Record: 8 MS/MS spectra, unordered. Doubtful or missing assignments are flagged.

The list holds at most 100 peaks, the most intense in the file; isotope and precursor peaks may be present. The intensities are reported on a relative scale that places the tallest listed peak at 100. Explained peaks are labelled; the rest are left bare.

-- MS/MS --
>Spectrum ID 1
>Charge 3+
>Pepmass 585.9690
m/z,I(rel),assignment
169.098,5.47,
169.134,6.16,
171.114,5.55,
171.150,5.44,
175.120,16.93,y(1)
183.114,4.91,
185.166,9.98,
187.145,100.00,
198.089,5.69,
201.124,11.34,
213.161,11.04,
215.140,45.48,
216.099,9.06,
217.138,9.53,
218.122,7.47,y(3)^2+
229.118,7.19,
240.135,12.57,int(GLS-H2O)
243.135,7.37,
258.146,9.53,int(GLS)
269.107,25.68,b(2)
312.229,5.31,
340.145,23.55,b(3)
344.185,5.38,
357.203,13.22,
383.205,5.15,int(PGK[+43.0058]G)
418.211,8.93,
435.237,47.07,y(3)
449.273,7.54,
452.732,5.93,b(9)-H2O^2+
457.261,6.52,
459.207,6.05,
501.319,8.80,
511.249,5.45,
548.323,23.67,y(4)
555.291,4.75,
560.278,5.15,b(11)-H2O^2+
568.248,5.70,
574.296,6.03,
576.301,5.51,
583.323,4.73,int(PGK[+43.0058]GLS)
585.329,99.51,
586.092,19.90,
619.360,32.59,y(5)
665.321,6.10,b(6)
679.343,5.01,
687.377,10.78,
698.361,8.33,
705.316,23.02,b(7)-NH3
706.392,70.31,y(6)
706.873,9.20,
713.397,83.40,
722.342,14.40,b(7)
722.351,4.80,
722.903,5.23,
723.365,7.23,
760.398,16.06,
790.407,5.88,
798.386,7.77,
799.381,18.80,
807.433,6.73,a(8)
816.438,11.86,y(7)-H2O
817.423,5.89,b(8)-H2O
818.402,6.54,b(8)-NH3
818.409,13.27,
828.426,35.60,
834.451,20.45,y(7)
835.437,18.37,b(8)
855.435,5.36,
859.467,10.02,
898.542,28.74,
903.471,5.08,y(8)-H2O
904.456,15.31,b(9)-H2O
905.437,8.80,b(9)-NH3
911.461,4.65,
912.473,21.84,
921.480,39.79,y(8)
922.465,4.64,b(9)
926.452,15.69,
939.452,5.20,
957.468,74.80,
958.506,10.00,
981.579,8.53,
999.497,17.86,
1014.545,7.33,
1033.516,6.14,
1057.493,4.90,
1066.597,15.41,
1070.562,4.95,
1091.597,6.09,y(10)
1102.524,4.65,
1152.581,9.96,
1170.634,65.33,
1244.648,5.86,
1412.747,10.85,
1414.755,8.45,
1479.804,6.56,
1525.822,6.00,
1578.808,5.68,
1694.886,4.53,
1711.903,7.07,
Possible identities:
* MHAPGK[+43.0058]GLSQSALPYR (probable)

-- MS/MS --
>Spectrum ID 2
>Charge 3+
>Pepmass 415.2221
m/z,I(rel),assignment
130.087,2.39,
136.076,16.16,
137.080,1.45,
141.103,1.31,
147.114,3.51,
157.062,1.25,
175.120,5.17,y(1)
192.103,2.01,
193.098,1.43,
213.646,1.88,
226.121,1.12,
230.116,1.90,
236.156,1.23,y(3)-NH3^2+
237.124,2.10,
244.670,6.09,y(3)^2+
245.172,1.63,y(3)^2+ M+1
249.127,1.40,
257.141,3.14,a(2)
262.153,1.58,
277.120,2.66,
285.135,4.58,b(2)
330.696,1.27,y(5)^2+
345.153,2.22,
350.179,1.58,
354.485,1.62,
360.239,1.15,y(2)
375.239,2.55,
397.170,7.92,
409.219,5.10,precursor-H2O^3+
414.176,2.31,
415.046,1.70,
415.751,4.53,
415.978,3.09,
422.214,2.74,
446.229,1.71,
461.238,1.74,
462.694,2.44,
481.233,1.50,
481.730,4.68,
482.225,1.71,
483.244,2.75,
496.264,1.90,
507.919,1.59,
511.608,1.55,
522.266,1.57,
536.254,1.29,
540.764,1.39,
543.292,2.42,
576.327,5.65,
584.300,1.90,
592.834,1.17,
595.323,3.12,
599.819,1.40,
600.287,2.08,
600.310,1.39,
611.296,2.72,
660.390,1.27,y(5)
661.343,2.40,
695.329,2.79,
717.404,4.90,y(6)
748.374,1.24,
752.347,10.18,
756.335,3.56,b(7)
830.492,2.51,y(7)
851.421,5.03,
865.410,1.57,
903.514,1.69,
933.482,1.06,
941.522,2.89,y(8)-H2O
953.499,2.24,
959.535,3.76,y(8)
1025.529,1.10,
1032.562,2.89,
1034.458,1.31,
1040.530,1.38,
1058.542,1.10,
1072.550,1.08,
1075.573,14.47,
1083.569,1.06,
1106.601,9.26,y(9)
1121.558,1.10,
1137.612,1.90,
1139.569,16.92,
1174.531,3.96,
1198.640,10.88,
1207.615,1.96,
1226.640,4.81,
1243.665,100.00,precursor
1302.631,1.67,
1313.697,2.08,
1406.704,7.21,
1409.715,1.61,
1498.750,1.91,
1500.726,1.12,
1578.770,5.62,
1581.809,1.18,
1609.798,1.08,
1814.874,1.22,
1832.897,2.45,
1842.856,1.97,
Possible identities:
* HFELGGDKK[+57.0215]R (outside chance)

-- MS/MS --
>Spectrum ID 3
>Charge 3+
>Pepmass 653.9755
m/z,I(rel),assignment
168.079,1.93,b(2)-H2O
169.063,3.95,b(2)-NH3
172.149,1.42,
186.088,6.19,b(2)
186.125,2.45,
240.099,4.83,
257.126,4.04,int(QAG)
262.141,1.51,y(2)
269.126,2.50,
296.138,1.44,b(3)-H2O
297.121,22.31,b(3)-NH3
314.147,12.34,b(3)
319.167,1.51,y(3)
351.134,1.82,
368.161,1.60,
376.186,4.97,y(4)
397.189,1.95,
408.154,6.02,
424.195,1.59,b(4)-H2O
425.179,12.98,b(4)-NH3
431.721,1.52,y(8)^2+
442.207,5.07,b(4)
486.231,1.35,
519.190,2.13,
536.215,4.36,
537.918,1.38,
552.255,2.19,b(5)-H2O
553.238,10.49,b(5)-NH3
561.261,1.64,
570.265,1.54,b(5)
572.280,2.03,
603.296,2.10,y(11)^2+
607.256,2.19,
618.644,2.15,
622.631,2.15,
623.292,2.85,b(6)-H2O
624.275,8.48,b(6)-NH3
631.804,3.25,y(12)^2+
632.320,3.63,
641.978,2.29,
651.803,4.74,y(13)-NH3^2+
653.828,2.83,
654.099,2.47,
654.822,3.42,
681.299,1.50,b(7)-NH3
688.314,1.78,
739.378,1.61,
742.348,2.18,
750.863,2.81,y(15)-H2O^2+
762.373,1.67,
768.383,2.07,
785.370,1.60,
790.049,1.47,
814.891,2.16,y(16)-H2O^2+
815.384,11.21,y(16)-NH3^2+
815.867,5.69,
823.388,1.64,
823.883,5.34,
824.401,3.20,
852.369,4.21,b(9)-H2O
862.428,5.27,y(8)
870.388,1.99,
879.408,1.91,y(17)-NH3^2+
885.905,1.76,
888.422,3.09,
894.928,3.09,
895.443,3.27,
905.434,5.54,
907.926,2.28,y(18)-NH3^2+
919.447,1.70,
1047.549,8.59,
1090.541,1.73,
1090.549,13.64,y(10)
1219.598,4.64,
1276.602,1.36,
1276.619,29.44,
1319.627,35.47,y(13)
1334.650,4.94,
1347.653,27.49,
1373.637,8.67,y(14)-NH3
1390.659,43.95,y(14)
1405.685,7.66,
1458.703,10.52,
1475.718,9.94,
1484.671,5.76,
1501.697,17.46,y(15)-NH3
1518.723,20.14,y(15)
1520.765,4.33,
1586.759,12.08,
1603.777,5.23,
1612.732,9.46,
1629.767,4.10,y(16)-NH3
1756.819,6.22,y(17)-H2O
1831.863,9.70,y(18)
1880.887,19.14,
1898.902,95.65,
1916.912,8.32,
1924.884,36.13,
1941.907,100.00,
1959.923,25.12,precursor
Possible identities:
* QGQQQAGGDGK[+43.0058]TEQKGGDK (favoured)
* QGQQQAGGDGKTEQK[+43.0058]GGDK (outside chance)

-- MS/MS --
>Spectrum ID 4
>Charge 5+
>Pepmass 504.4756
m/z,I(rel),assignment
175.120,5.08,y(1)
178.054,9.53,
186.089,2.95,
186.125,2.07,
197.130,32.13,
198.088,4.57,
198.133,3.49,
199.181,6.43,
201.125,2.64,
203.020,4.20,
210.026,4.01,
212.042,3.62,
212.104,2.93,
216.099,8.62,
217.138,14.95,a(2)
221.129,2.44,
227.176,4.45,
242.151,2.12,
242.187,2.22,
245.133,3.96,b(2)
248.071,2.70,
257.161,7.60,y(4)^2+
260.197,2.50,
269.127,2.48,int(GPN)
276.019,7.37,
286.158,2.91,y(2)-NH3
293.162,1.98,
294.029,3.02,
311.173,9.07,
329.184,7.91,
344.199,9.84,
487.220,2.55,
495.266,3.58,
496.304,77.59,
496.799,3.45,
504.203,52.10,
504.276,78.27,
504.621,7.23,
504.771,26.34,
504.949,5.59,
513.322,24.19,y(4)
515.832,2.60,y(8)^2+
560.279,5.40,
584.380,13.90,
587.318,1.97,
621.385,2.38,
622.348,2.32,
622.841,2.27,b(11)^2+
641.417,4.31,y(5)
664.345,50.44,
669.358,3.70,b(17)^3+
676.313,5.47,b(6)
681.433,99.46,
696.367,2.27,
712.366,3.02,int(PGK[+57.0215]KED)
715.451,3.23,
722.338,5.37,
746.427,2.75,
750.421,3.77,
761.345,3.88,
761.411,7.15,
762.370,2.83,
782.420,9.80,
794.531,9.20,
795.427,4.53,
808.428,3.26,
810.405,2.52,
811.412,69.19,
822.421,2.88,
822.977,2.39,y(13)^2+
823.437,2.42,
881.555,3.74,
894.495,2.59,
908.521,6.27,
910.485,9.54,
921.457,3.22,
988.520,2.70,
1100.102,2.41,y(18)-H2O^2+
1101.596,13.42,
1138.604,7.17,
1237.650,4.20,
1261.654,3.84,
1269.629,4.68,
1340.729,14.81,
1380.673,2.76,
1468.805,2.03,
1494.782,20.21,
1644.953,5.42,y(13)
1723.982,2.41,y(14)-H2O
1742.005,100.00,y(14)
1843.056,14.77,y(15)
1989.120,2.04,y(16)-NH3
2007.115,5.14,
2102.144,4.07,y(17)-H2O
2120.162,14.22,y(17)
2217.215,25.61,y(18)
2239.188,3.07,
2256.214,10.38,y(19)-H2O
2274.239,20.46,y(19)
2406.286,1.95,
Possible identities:
* IMGPNYTPGK[+57.0215]KEDLYLKPIQR (outside chance)
* IMGPNYTPGKK[+57.0215]EDLYLKPIQR (outside chance)
* IMGPNYTPGKKE[+57.0215]DLYLKPIQR (outside chance)
* IMGPNYTPGKKED[+57.0215]LYLKPIQR (outside chance)

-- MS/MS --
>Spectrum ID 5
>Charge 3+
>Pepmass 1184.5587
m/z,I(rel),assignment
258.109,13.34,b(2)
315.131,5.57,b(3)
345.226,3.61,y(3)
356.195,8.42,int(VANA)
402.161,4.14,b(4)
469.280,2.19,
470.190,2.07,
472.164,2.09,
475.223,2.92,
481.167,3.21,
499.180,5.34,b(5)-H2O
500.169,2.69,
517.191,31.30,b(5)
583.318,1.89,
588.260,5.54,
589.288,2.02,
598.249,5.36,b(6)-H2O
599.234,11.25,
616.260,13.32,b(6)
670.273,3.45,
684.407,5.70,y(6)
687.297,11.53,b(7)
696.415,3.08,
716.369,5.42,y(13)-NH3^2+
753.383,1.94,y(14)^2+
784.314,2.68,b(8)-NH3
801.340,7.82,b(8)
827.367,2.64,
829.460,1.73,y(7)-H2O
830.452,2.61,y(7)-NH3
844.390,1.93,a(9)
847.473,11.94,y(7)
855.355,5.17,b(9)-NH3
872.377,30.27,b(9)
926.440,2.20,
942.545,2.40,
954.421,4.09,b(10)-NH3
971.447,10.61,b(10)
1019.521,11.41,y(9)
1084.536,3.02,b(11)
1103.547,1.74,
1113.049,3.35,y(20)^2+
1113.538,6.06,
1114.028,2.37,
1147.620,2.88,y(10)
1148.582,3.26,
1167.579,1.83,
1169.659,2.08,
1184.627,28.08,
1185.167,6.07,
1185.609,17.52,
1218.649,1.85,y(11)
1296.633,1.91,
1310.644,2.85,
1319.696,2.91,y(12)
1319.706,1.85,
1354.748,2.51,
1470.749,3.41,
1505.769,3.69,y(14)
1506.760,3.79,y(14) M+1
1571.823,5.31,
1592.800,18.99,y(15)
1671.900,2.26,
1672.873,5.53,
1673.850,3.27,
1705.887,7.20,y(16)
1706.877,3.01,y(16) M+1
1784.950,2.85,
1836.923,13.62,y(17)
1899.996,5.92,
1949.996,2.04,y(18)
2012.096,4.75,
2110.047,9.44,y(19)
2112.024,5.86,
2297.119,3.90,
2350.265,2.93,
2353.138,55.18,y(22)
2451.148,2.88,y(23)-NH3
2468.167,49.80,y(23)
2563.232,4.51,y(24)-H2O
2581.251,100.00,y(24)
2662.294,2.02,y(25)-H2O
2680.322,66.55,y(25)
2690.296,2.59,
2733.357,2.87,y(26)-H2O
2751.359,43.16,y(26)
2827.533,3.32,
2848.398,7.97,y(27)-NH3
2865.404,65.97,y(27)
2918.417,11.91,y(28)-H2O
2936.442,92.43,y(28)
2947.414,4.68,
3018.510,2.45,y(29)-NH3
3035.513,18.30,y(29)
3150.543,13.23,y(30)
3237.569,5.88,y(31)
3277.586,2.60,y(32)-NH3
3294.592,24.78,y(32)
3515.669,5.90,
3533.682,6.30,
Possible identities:
* AE[+57.0215]GSDVANAVLDGADC[+57.0215]IMLSGETAKGDYPLEAVR (uncertain)

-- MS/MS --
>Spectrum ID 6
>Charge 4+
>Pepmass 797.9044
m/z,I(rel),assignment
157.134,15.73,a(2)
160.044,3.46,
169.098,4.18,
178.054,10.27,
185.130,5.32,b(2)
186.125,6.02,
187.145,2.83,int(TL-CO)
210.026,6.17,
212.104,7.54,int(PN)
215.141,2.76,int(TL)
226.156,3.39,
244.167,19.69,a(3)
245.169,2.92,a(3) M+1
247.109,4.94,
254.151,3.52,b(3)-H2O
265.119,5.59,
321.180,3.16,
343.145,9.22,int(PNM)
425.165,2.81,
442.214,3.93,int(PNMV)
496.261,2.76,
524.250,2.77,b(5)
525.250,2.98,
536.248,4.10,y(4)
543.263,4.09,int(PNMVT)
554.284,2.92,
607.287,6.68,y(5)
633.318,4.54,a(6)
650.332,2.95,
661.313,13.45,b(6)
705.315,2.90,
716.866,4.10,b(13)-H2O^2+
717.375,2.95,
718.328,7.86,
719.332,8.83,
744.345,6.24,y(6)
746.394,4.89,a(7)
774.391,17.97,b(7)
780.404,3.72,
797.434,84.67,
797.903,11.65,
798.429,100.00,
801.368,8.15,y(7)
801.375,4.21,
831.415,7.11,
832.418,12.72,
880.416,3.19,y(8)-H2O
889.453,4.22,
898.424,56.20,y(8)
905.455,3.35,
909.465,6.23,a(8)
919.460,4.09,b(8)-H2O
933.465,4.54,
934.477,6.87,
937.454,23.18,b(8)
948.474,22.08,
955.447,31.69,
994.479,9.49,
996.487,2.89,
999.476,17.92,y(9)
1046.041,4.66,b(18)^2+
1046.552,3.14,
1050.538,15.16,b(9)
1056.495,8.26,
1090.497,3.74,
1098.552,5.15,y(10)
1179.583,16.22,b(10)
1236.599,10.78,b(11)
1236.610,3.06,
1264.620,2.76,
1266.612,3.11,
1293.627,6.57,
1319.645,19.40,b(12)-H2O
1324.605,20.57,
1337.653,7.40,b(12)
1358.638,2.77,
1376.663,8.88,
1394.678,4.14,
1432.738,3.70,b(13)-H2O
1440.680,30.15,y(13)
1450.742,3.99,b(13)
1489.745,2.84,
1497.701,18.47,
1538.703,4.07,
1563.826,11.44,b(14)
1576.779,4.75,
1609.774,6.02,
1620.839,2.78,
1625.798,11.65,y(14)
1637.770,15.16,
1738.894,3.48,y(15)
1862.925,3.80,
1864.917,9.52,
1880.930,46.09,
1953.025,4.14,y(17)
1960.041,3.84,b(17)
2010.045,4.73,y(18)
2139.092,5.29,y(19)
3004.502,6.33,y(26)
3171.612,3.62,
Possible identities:
* ALSDHHIYLEGTLLK[+57.0215]PNMVTPGHAC[+57.0215]TQK (favoured)
* ALSDHHIYLEGTLLKPNM[+57.0215]VTPGHAC[+57.0215]TQK (outside chance)

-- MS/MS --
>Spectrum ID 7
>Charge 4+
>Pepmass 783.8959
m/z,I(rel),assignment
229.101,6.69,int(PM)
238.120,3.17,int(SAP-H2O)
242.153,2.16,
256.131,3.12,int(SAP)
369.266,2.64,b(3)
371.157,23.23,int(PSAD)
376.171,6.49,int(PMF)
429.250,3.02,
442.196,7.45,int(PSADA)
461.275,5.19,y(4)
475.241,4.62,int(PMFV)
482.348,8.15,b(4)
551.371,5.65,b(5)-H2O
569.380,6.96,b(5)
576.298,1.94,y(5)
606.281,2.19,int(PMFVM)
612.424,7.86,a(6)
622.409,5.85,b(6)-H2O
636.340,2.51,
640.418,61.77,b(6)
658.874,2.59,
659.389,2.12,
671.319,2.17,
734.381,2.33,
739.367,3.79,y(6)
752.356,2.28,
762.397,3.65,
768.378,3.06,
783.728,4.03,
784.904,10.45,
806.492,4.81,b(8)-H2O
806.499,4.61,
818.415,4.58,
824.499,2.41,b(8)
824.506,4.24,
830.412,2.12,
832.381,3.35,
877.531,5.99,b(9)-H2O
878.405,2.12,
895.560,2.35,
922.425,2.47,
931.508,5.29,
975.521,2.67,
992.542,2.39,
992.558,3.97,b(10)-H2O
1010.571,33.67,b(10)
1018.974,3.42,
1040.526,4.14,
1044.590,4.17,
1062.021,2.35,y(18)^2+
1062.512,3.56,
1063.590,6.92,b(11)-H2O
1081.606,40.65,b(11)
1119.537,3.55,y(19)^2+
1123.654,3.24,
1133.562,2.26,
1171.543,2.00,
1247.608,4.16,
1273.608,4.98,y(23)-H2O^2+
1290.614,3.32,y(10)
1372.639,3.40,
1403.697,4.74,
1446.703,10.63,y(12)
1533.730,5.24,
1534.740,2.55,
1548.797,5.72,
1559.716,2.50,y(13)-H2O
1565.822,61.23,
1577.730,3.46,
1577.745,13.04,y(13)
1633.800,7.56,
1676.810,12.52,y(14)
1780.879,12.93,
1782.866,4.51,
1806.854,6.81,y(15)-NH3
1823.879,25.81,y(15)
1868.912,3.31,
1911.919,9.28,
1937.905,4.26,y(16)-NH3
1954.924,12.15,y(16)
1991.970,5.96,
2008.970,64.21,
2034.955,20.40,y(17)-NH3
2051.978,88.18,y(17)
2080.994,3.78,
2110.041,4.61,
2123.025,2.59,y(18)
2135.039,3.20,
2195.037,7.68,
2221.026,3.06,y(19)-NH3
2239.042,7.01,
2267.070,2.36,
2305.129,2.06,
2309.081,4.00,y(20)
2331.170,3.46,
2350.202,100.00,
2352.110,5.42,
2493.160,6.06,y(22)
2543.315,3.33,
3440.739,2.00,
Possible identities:
* RVIISAPSADAPMFVMGVNHEK[+43.0058]YDNSLK (uncertain)

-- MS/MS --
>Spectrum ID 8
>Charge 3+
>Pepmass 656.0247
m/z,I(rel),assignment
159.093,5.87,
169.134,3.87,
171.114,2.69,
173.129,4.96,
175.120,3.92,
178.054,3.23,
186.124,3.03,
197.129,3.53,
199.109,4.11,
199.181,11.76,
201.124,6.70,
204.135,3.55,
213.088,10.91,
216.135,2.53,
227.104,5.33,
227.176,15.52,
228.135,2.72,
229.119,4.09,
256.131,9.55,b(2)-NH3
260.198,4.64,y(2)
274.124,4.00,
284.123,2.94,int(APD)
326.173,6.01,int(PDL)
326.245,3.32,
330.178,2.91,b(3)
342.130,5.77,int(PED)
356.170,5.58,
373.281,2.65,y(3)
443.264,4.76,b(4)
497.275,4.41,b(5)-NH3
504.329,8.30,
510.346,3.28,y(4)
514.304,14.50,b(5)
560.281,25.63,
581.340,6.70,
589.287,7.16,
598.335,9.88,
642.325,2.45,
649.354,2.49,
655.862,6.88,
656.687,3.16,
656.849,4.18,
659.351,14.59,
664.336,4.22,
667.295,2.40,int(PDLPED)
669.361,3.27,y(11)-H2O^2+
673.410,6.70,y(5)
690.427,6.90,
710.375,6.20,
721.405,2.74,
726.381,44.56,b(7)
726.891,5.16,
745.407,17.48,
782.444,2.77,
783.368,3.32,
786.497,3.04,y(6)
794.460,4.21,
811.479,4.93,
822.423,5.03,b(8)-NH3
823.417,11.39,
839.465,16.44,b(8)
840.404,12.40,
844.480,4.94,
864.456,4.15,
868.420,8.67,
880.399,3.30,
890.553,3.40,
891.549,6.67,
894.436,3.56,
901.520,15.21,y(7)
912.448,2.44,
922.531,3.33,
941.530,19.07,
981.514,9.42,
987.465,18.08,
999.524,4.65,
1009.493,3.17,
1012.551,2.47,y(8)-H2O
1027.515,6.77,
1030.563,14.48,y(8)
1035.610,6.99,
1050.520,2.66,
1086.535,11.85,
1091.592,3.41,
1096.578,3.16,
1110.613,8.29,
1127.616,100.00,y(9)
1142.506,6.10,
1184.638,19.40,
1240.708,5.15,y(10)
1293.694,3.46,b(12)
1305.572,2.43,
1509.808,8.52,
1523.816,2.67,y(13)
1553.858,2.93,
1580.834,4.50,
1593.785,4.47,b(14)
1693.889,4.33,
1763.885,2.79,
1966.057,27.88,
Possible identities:
* [+57.0215]-SKGLAPDLPEDLYHLIK (favoured)
* SK[+57.0215]GLAPDLPEDLYHLIK (outside chance)

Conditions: Derived from Homo sapiens. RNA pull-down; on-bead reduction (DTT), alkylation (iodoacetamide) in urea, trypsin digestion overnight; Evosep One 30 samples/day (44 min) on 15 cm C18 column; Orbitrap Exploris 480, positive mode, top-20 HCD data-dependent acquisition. Cleavage enzyme: trypsin. The mass spectrometer used for acquisition was Orbitrap Exploris 480. Fragments with a clear isotope pattern were recalculated as singly charged ions.